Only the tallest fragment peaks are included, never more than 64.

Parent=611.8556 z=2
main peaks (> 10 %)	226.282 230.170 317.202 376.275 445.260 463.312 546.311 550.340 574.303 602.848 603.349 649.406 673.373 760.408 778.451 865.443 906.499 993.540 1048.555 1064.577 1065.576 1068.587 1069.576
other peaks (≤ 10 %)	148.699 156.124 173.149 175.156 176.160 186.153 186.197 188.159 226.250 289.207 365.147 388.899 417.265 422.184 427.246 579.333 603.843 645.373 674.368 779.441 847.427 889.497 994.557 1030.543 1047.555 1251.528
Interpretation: (tmt)-SQEVSSK(tmt)
Posterior probability: 0.99
Runners-up: none
Modified residues: a TMT 6/10/11-plex tag on the N-terminus and a TMT 6/10/11-plex tag on K7
Formula: C46[13C]8H93N11[15N]2O18
Monoisotopic mass: 1221.6971 Da
Precursor mass error: -0.3 ppm
Intensity explained: 56%
Bond coverage: 6 of 6
Protein's organism: Homo sapiens
Order not shown by the fragments: none
Fragment assignments: 376.28: y1+ | 463.31: y2+ | 550.34: y3+ | 649.41: y4+ | 778.45: y5+ | 906.50: y6+ | 317.20: b1+ | 445.26: b2+ | 574.30: b3+ | 673.37: b4+ | 760.41: b5+ | 847.43: b6+ | 427.25: b2-H2O+ | 289.21: a1+ | 417.27: a2+ | 546.31: a3+ | 645.37: a4+ | 602.85: precursor-H2O++ | 603.35: precursor-NH3++ | 230.17: tag ion

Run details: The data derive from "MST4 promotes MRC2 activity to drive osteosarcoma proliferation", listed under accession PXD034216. Organism: Homo sapiens. Sample conditions: strain: SaOS-2; material: osteosarcoma cells; tmt mix: MST4 overexpression and empty vector control, three replicates each. The peptides come from proteins digested with trypsin. The instrument was Orbitrap Fusion, and the fragmentation method was HCD.